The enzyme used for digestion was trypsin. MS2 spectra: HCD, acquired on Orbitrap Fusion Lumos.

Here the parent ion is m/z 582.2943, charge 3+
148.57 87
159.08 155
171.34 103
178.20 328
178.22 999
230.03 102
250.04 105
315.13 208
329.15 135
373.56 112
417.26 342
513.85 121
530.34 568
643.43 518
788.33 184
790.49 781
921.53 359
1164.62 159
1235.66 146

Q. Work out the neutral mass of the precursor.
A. Neutral mass = 3 × (m/z − 1.00728) = 1743.861 Da.

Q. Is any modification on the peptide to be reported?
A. Modified: yes (a diglycine remnant of ubiquitin on K13).

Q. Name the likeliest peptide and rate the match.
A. {"GTTSYADQMFLLK[GG]R": 0.99}

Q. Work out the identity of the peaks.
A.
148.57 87 unassigned
159.08 155 b2
171.34 103 unassigned
178.20 328 unassigned
178.22 999 unassigned
230.03 102 unassigned
250.04 105 unassigned
315.13 208 internal ADQ
329.15 135 b4-H2O
373.56 112 unassigned
417.26 342 y2
513.85 121 unassigned
530.34 568 y3
643.43 518 y4
788.33 184 unassigned
790.49 781 y5
921.53 359 y6
1164.62 159 y8
1235.66 146 y9

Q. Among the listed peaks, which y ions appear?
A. y2, y3, y4, y5, y6, y8 and y9.

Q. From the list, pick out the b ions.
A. b2.